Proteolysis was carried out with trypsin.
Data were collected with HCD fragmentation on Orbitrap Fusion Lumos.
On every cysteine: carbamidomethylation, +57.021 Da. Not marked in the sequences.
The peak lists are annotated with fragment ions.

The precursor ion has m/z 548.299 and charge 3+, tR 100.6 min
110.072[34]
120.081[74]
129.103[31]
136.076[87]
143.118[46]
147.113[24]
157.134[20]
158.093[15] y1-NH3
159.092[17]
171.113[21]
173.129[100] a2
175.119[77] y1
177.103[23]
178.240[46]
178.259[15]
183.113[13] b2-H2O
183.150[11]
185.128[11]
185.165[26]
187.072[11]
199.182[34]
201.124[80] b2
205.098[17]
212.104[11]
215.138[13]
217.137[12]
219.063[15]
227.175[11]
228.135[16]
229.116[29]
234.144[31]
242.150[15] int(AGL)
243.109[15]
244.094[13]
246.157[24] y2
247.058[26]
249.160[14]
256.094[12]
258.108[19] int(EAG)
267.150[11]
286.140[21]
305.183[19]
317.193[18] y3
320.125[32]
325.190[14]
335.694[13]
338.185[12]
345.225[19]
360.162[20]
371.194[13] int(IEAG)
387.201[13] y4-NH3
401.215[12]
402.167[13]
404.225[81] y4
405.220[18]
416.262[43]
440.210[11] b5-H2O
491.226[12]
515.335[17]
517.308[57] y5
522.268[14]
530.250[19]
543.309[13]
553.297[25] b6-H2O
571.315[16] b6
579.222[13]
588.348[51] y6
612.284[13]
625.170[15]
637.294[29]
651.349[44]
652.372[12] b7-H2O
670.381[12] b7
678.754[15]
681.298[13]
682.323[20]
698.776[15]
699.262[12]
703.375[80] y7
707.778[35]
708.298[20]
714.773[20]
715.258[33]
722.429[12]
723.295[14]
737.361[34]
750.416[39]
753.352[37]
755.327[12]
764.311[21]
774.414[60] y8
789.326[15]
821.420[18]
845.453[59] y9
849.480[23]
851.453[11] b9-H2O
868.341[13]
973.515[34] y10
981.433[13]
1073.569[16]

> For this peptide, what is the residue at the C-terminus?
Arginine, i.e. R.

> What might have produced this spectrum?
SIEAGLVQAADAISAAR
Certainty: confident, 99%
Other candidates: none

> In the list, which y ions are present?
y1, y2, y3, y4, y5, y6, y7, y8, y9 and y10.

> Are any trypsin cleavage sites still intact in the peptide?
Zero.